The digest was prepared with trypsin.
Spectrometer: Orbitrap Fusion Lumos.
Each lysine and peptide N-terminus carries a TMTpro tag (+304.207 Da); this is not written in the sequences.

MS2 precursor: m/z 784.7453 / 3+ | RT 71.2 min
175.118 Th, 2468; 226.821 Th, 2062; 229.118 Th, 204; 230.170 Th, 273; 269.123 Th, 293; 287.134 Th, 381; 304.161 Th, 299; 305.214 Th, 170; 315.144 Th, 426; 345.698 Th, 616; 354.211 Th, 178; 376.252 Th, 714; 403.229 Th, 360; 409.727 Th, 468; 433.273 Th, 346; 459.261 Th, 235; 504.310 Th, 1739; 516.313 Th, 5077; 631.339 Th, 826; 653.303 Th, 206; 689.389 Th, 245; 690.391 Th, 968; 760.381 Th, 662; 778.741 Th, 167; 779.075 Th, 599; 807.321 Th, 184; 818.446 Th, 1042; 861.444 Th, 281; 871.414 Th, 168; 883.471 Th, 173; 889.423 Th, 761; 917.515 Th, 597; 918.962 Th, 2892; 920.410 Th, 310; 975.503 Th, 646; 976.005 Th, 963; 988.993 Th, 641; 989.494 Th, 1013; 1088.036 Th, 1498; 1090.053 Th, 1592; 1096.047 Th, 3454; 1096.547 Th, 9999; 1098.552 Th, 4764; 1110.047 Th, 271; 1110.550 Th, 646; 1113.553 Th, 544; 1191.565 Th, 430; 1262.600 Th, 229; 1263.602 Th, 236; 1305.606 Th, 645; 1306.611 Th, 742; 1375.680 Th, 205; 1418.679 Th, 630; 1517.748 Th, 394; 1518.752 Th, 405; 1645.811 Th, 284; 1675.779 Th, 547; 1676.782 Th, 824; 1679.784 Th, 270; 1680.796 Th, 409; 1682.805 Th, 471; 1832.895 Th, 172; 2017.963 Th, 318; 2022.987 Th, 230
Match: AGAWQVINYREEDLVER
Match confidence: very high, 99%
Modified residues: only the fixed ones; Elemental formula: C98[13C]7H163N27[15N]2O32; Theoretical neutral mass: 2351.2194 Da; Precursor mass error: -2.3 ppm; Share of listed intensity explained: 47%; Cleavages seen: 13 of 16; Measured neutral mass: 2351.214 Da; Residues the ladder does not order: I7-R10
Peak identities:
y1+	175.118
y2+	304.161
y3+	403.229
y4+	516.313
y5+	631.339
y6+	760.381
y7+	889.423
y16++	988.993
b1+	376.252
b2+	433.273
b3+	504.310
b4+	690.391
b5+	818.446
b6+	917.515
b12++	861.444
b13++	918.962
b14++	975.503
y2-NH3+	287.134
y7-H2O+	871.414
y9-NH3+	1191.565
y10-NH3+	1305.606
y10-NH3++	653.303
y11-NH3+	1418.679
y12-NH3+	1517.748
y13-NH3+	1645.811
prec-H2O+++	778.741
prec-NH3+++	779.075
int. DL	229.118
int. WQ	315.144
tag ion	305.214
b14++ 13C	976.005
y16++ 13C	989.494
y10-NH3+ 13C	1306.611
y12-NH3+ 13C	1518.752